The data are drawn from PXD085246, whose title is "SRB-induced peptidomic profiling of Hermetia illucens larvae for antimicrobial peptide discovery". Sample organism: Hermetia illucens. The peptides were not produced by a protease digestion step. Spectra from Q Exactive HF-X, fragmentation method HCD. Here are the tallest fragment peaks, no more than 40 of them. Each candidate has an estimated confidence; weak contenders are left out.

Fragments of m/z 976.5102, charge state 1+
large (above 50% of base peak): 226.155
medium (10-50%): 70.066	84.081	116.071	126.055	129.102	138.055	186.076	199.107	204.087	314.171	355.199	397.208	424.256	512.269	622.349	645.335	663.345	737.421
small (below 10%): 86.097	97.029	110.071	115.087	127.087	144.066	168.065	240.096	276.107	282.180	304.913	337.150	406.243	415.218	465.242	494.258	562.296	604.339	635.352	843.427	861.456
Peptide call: [Gln->pyro-Glu]-QQPKPTPTP
How sure: 0.99
Chemical formula: C44H69N11O14; Calculated monoisotopic mass: 975.5025 Da; Precursor mass error: +0.4 ppm; Protein: Chitin-binding type-2 domain-containing protein (HERILL_LOCUS8977, A0A7R8UT73); Location: 244-252; Taxon: Hermetia illucens
Fragment assignments: 116.071 -> y1; 314.171 -> y3; 415.218 -> y4; 512.269 -> y5; 737.421 -> y7; 240.096 -> b2; 337.150 -> b3; 465.242 -> b4; 562.296 -> b5; 663.345 -> b6; 861.456 -> b8; 199.107 -> y2-H2O; 397.208 -> y4-H2O; 494.258 -> y5-H2O; 622.349 -> y6-H2O; 645.335 -> b6-H2O; 843.427 -> b8-H2O; 635.352 -> a6; 424.256 -> int PKPT; 70.066 -> immonium P; 84.081 -> immonium K-NH3